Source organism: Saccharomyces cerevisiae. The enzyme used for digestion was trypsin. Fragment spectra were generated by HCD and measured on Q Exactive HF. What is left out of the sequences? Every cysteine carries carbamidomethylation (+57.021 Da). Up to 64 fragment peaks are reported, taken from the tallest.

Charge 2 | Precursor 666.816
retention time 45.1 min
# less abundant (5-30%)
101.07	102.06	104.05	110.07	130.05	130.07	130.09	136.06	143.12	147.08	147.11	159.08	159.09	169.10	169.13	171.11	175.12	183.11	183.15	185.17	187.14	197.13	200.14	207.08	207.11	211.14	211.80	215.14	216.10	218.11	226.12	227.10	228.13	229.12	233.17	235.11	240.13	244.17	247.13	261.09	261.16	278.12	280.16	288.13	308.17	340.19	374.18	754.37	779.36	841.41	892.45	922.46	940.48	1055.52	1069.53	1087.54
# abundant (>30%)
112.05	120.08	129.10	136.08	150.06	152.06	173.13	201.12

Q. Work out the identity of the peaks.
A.
immonium Y: 136.08
y1+: 150.06
y2+: 207.08
immonium H: 110.07
b8+: 892.45
b7+: 779.36
immonium M: 104.05
b3+: 308.17
y3+: 278.12
b2+: 171.11
immonium E: 102.06
a2+: 143.12
b9+: 1055.52

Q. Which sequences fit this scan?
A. GLHLNEDIYAGM 0.99

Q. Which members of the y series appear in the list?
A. y1, y2 and y3.